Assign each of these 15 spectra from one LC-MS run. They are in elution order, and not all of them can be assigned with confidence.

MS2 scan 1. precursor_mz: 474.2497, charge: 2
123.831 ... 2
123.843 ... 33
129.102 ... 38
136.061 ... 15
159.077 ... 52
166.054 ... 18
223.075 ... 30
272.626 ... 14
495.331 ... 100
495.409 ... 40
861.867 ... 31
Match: unidentified

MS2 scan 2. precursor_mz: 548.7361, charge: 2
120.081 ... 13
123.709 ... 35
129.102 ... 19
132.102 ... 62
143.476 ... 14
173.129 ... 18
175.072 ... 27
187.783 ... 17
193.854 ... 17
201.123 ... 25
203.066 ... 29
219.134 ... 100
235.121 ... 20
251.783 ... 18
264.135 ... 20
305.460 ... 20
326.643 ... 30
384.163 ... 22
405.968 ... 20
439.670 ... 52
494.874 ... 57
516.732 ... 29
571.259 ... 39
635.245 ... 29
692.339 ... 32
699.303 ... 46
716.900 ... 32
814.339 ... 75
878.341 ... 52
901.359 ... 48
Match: unassigned

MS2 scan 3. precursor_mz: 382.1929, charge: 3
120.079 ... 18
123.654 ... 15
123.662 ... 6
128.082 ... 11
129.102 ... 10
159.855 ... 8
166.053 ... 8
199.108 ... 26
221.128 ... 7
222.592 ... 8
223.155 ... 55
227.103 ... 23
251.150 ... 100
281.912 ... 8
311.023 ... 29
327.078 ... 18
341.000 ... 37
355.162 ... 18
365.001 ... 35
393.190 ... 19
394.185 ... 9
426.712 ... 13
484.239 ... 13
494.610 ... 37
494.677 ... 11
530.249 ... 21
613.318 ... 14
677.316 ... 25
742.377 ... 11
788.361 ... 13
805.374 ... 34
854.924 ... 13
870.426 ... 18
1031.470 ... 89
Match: LPEQFHRAM[Oxidation]
Probability correct: 0.99
Molecular formula: C50H77N15O14S | Calculated mass: 1143.5495 Da | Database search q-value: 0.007
Identified fragments: {"immonium F": 120.08, "y1": 166.05, "internal PEQ": 355.16, "y3": 393.19, "y4": 530.25, "y5-CH4SO": 613.32, "y5": 677.32, "y6": 805.37, "y8": 1031.47}

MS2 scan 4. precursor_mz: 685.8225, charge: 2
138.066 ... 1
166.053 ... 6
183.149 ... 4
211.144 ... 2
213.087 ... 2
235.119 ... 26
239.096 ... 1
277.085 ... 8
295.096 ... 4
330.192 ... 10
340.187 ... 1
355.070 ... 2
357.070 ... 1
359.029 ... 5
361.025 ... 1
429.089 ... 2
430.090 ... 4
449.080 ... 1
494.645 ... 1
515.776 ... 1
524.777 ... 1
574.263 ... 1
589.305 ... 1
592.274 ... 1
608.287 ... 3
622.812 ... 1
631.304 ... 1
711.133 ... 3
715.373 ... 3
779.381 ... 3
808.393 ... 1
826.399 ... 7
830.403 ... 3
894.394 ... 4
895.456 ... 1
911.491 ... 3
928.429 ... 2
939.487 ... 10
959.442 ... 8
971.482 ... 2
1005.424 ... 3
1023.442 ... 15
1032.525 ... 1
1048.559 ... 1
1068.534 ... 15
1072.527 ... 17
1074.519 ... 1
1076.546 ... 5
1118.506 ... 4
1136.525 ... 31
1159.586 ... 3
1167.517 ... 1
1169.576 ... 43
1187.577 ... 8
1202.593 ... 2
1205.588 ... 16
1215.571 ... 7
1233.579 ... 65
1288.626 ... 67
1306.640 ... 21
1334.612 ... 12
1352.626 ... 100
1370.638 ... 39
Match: HPLEDRNTIEM[Oxidation]
Probability correct: 0.99
Molecular formula: C56H91N17O21S | Calculated mass: 1369.6296 Da | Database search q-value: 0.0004
Identified fragments: {"y1": 166.05, "b2": 235.12, "y2-H2O": 277.09, "y2": 295.10, "b3-H2O": 330.19, "internal PLE": 340.19, "b5-H2O": 574.26, "b5": 592.27, "y10-H2O++": 608.29, "y6-CH4SO": 715.37, "y7-CH4SO": 830.40, "y7": 894.39, "y8-CH4SO": 959.44, "y8-H2O": 1005.42, "y8": 1023.44, "a9": 1048.56, "y9-CH4SO": 1072.53, "b9": 1076.55, "y9-H2O": 1118.51, "y9": 1136.53, "y10-CH4SO": 1169.58, "b10-H2O": 1187.58, "b10": 1205.59, "y10-H2O": 1215.57, "y10": 1233.58, "p": 1370.64}

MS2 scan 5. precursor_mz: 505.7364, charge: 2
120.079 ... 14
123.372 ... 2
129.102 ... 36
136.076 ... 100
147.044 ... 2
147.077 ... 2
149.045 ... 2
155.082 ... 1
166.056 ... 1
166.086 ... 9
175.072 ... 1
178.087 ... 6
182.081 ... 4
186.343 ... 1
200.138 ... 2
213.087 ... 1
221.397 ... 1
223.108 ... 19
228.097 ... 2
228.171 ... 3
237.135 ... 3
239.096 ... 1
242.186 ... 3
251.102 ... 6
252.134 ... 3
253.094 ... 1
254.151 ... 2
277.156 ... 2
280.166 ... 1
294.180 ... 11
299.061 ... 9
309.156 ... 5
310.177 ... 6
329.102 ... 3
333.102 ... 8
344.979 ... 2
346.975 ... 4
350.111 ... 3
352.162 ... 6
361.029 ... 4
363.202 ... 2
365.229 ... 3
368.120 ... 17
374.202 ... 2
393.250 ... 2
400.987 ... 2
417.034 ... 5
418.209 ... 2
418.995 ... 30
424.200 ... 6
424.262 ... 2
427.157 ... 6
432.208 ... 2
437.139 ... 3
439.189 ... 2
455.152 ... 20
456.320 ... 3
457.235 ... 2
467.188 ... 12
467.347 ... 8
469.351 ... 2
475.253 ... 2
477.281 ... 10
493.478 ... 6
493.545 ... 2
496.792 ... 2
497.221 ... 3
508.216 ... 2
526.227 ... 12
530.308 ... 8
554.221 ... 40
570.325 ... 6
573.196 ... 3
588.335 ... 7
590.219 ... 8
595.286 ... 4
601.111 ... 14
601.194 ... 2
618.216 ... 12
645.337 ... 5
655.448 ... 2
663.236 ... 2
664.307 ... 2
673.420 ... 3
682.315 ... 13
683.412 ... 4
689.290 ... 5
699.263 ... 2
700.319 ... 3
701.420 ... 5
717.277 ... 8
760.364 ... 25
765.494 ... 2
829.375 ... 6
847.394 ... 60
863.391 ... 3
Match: YSDDHVKF
Probability correct: 0.99
Molecular formula: C46H63N11O15 | Calculated mass: 1009.4505 Da | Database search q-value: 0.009
Identified fragments: {"immonium F": 120.08, "immonium Y": 136.08, "y1": 166.09, "a2": 223.11, "internal VK": 228.17, "internal HV": 237.14, "b2": 251.10, "internal DH": 253.09, "y2-NH3": 277.16, "y2": 294.18, "internal DHV": 352.16, "internal HVK": 365.23, "internal DDH": 368.12, "y3": 393.25, "y7++": 424.20, "internal SDDH": 455.15, "internal DDHV": 467.19, "p-NH3++": 497.22, "y4": 530.31, "a5": 590.22, "b5": 618.22, "y5": 645.34, "a6": 689.29, "b6": 717.28, "y6": 760.36, "y7": 847.39}
Apparently also in the isolation window: SSAKTILKY (2+), giving b2 175.07, y1 182.08, y2 310.18, b4 374.20, b5 475.25, b6 588.34, b7 701.42

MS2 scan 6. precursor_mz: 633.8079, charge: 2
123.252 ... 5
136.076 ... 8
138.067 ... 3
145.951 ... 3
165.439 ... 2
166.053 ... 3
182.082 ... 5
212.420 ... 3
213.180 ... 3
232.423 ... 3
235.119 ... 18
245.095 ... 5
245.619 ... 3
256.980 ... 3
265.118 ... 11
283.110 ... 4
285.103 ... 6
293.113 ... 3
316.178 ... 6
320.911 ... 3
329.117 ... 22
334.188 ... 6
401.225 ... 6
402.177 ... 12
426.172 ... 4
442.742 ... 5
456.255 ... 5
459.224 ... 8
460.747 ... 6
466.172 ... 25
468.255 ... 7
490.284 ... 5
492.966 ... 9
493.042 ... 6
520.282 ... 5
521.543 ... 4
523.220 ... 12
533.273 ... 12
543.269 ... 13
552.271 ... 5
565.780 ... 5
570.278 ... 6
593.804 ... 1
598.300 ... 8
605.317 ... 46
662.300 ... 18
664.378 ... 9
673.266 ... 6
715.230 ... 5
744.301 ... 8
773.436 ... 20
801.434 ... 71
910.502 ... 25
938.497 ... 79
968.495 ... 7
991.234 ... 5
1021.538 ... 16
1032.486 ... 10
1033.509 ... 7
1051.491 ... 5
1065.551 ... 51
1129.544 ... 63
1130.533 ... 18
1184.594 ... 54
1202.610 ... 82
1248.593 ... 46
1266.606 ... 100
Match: HPVRDPVHM[Oxidation]Y
Probability correct: 0.99
Molecular formula: C56H83N17O15S | Calculated mass: 1265.5975 Da | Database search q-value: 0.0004
Identified fragments: {"immonium Y": 136.08, "y1": 182.08, "b2": 235.12, "y2-CH4SO": 265.12, "b3-H2O": 316.18, "y2": 329.12, "b3": 334.19, "b7++": 401.23, "y3-CH4SO": 402.18, "b8-H2O++": 460.75, "y3": 466.17, "internal PVRD": 468.26, "b4": 490.28, "b9++": 543.27, "y5-CH4SO": 598.30, "b5": 605.32, "y5": 662.30, "internal PVRDPV": 664.38, "a7": 773.44, "b7": 801.43, "a8": 910.50, "b8": 938.50, "y8-CH4SO": 968.50, "b9-CH4SO": 1021.54, "y8": 1032.49, "y9-CH4SO": 1065.55, "y9": 1129.54, "p": 1266.61}

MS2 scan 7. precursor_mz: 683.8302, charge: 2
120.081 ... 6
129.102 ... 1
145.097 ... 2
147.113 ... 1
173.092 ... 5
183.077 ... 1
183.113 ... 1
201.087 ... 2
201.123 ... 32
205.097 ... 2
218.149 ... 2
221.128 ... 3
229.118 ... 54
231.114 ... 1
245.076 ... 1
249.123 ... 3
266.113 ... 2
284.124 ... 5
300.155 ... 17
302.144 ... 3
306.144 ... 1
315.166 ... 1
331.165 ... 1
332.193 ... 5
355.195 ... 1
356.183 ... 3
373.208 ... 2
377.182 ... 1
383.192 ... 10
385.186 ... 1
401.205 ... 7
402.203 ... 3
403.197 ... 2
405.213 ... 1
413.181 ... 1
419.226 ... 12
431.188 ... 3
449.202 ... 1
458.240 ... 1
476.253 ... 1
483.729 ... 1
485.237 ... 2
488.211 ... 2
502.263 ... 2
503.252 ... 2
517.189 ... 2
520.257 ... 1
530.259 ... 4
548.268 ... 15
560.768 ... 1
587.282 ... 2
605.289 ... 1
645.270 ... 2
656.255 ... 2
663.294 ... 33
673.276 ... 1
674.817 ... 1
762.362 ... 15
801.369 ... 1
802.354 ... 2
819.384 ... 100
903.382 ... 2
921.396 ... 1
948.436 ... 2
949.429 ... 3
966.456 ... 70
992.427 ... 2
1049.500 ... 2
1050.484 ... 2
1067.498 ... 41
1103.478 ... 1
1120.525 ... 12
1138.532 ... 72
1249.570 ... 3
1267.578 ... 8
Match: none found

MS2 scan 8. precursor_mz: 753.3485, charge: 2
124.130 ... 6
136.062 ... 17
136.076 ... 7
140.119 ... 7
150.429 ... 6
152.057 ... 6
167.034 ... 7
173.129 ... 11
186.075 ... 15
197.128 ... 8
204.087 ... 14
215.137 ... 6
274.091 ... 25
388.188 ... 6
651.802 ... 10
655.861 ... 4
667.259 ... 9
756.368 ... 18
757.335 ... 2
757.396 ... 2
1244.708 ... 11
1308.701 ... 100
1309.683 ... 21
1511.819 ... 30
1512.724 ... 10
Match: unassigned

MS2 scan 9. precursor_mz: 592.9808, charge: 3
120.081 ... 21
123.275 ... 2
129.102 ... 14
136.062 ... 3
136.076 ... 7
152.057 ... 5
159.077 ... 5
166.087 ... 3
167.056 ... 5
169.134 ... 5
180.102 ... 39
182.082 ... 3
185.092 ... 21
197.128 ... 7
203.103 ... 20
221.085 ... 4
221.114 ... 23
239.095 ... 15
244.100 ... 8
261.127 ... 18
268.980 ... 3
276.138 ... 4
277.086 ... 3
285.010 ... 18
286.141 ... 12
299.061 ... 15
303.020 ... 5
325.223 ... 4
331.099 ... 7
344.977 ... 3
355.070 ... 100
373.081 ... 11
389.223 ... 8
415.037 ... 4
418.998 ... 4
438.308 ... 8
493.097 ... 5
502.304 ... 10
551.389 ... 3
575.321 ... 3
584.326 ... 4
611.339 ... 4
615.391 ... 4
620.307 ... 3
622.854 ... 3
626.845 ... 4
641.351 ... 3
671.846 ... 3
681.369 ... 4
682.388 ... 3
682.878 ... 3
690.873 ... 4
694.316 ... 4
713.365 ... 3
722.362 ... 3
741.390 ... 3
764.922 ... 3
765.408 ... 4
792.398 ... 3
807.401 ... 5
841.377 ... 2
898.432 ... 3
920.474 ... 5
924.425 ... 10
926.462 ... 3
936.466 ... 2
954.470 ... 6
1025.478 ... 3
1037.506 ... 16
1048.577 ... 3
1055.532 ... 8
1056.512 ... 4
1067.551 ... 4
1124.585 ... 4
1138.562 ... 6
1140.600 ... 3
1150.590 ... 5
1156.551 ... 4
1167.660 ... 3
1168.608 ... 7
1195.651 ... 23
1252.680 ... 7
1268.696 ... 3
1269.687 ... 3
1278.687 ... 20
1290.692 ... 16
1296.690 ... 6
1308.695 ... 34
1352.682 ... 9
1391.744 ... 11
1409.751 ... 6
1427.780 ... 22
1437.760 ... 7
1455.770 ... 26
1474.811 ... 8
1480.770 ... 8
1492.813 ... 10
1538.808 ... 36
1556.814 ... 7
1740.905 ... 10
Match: LM[Oxidation]KILTERGYSFTTT
Probability correct: 0.99
Molecular formula: C79H129N19O25S | Calculated mass: 1775.9128 Da | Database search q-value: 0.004
Identified fragments: {"immonium F": 120.08, "immonium Y": 136.08, "b2-CH4SO": 197.13, "y2-H2O": 203.10, "y2": 221.11, "b2": 261.13, "b3-CH4SO": 325.22, "b3": 389.22, "b4-CH4SO": 438.31, "b4": 502.30, "b5-CH4SO": 551.39, "b10++": 611.34, "b5": 615.39, "b11-H2O": 1290.69, "b11": 1308.70, "a12": 1427.78, "b12-H2O": 1437.76, "b12": 1455.77, "b13-CH4SO": 1492.81, "b13-H2O": 1538.81, "b13": 1556.81}

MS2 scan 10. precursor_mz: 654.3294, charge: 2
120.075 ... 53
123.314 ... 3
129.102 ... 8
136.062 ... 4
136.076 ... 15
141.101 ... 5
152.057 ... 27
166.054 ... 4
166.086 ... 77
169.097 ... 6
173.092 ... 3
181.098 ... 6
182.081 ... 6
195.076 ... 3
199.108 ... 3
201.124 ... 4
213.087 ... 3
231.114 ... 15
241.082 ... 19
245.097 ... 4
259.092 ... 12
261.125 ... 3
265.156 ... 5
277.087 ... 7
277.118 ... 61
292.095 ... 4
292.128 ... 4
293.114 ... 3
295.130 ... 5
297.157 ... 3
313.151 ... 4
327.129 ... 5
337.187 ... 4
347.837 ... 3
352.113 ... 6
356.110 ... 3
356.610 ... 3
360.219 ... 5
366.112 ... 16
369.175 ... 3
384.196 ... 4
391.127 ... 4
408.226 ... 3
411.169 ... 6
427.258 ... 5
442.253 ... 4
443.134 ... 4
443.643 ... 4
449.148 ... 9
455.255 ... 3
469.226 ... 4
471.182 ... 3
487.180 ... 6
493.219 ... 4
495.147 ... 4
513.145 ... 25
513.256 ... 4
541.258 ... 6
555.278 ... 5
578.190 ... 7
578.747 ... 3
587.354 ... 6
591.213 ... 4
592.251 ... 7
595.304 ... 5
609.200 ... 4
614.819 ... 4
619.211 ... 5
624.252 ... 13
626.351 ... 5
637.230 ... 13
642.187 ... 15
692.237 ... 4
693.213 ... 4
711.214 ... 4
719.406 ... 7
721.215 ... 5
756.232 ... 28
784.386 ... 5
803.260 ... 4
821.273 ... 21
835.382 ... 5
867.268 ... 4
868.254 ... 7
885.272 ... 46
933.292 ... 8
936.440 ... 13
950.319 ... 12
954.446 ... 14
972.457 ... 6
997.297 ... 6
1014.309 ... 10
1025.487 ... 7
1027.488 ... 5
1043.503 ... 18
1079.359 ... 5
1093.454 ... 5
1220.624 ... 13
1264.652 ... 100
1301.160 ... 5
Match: APPAATSTSSTAVF
Probability correct: 0.90
Molecular formula: C57H90N14O21 | Calculated mass: 1306.6405 Da | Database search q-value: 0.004
Identified fragments: {"a2": 141.10, "y1": 166.09, "b2": 169.10, "y2": 265.16, "b4": 337.19, "b5": 408.23, "b9": 784.39, "b11-H2O": 954.45, "b11": 972.46, "b12-H2O": 1025.49, "b12": 1043.50}

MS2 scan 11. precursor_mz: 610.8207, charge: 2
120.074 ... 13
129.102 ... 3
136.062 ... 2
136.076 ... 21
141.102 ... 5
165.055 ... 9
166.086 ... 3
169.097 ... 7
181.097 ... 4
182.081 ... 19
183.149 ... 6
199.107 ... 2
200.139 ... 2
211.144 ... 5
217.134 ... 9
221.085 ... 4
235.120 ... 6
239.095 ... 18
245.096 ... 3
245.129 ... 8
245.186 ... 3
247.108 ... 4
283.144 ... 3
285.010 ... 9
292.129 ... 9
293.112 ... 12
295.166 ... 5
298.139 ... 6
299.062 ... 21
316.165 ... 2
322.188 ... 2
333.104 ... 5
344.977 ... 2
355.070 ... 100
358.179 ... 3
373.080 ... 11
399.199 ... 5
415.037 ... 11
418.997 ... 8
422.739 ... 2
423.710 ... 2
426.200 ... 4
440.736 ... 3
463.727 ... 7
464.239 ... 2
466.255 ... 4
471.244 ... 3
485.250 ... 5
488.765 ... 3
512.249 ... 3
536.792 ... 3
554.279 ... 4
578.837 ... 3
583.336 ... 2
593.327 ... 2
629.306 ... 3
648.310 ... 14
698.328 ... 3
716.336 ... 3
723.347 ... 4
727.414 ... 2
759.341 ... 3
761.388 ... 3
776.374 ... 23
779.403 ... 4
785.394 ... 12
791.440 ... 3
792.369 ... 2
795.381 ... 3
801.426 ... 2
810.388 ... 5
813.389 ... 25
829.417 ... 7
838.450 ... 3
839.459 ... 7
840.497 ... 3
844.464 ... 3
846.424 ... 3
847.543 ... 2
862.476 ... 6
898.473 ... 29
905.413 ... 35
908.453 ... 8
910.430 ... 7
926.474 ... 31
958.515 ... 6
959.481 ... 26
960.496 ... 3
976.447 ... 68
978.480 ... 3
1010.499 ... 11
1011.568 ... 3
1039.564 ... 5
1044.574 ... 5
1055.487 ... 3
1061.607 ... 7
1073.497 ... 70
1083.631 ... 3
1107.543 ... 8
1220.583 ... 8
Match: LPTVSHSGFLY
Probability correct: 0.95
Molecular formula: C58H85N13O16 | Calculated mass: 1219.6237 Da | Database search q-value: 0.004
Identified fragments: {"immonium Y": 136.08, "y1": 182.08, "a2": 183.15, "b2": 211.14, "y2": 295.17, "y10++": 554.28, "y6": 723.35, "b8-H2O": 761.39, "b8": 779.40, "y7-H2O": 792.37, "y7": 810.39, "a9": 898.47, "b9-H2O": 908.45, "b9": 926.47, "y9": 1010.50, "a10": 1011.57, "b10": 1039.56, "y10": 1107.54}
Apparently also in the isolation window: FPAEQYYRF (2+), giving y1 166.09, b2 245.13, b3 316.17, y2 322.19, y3 485.25, y5 776.37, y6 905.41

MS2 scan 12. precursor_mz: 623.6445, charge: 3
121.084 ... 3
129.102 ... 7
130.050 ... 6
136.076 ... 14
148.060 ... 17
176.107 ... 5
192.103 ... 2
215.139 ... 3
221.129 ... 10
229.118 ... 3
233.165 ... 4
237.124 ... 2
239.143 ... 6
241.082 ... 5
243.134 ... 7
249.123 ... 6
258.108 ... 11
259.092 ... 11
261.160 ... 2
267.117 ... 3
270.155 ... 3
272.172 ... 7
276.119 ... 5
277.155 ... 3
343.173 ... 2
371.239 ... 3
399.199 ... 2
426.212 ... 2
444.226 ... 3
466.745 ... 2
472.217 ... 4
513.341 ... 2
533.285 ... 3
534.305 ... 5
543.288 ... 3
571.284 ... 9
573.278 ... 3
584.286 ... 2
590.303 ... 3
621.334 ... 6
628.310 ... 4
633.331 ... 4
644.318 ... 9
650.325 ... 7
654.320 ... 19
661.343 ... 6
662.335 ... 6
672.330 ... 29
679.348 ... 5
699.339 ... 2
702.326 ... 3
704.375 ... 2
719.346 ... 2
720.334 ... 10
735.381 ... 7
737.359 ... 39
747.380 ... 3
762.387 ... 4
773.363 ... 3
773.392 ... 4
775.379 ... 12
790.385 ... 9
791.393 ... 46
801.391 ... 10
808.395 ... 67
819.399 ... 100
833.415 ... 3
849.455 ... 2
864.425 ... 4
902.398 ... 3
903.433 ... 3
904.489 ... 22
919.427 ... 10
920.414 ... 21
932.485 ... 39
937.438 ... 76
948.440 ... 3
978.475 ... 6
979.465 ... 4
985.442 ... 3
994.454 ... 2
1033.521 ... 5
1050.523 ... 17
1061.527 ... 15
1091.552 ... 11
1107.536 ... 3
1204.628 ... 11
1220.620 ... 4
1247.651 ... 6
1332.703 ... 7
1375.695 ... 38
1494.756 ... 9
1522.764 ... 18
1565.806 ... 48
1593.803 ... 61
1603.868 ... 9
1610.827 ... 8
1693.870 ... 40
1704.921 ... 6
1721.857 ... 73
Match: ADREVTFLEASRFAQE
Probability correct: 0.99
Molecular formula: C81H125N23O28 | Calculated mass: 1867.9064 Da | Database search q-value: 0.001
Identified fragments: {"y1-H2O": 130.05, "y1": 148.06, "internal LE-CO": 215.14, "internal TF-CO": 221.13, "internal EV": 229.12, "internal FL-CO": 233.17, "internal LE": 243.13, "internal TF": 249.12, "y2-H2O": 258.11, "y2-NH3": 259.09, "internal FL": 261.16, "y2": 276.12, "b3": 343.17, "b8++": 466.75, "b4": 472.22, "a5": 543.29, "b5": 571.28, "y5": 650.33, "b6-H2O": 654.32, "b6": 672.33, "b12-H2O++": 679.35, "y6-H2O": 719.35, "y6-NH3": 720.33, "y6": 737.36, "y7-H2O": 790.39, "b7-H2O": 801.39, "y7": 808.40, "b7": 819.40, "y14-NH3++": 833.42, "a8": 904.49, "y8-H2O": 919.43, "y8-NH3": 920.41, "b8": 932.49, "y8": 937.44, "y9": 1050.52, "b9": 1061.53, "b12": 1375.70, "b13": 1522.76, "a14": 1565.81, "b14": 1593.80, "a15": 1693.87, "b15": 1721.86}

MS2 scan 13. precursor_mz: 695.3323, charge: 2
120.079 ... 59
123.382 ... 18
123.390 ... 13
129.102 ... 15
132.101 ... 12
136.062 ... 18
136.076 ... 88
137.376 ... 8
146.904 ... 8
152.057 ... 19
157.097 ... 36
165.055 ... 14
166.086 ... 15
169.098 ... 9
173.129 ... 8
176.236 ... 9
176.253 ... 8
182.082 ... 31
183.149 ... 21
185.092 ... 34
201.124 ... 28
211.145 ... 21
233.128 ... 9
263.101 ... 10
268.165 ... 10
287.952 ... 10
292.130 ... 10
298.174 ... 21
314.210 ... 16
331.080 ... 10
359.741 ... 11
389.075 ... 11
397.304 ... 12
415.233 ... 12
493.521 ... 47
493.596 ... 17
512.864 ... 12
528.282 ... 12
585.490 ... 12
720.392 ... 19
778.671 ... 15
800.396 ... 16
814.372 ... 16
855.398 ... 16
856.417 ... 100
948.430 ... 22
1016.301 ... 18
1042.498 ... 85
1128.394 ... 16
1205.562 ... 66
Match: SPYWEERIFY
Probability correct: 0.95
Molecular formula: C68H88N14O18 | Calculated mass: 1388.6401 Da | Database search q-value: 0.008
Identified fragments: {"immonium F": 120.08, "immonium Y": 136.08, "a2": 157.10, "y1": 182.08, "b2": 185.09, "y6": 856.42, "b7": 948.43, "y7": 1042.50, "y8": 1205.56}

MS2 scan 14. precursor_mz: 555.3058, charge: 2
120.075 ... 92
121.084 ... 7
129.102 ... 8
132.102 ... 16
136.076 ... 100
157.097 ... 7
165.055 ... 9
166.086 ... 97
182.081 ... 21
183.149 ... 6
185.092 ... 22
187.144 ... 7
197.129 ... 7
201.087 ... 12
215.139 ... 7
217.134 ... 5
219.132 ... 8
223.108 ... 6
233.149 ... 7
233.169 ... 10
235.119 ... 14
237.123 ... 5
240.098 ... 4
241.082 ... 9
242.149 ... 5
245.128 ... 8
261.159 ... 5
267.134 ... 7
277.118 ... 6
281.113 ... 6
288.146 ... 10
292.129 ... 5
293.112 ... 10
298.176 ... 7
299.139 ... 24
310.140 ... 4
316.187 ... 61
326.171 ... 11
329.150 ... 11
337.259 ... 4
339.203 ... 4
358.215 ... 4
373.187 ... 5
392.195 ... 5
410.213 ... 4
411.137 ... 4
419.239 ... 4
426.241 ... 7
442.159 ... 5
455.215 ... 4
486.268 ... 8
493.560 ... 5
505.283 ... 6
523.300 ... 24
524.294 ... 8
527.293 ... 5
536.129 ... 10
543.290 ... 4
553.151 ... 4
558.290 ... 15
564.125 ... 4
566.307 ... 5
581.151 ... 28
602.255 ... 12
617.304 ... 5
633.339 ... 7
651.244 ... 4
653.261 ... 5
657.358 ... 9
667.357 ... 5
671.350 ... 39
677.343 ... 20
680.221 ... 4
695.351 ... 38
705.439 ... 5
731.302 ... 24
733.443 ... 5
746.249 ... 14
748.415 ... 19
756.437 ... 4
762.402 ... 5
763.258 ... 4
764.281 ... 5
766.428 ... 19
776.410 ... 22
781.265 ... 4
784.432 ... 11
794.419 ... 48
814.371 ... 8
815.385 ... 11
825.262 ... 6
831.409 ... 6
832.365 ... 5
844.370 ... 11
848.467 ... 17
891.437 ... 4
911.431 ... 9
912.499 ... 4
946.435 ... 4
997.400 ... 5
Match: HPALFEVPSL
Probability correct: 0.98
Molecular formula: C53H80N12O14 | Calculated mass: 1108.5917 Da | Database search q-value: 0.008
Identified fragments: {"y1": 132.10, "y2": 219.13, "b2": 235.12, "b3-H2O": 288.15, "y3-H2O": 298.18, "y3": 316.19, "b4": 419.24, "b5": 566.31, "a6": 667.36, "b6-H2O": 677.34, "b6": 695.35, "a7": 766.43, "b7-H2O": 776.41, "b7": 794.42}

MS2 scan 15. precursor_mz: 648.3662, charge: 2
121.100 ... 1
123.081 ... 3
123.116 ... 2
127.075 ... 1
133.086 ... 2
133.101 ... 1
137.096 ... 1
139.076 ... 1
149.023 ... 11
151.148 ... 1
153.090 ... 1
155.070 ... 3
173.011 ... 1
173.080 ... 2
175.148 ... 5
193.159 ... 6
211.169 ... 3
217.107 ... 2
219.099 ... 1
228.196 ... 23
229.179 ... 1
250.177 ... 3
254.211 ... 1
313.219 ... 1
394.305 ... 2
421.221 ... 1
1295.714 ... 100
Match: not identified

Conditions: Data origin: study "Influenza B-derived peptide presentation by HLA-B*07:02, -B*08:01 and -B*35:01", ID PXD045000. The sample analysed here came from Homo sapiens. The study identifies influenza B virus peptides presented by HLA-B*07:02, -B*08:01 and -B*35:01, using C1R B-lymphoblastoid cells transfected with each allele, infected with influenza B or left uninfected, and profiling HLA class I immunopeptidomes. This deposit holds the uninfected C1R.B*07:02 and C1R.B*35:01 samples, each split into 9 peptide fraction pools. The sample: strain: C1R.B*35:01; material: B-lymphoblastoid cells; genotype: transfected with HLA-B*35:01; treatment: uninfected; extract: HLA class I peptides immunopurified with W6/32 antibody; fraction: pool 4. Prep note: protease digestion skipped. Measured on Q Exactive.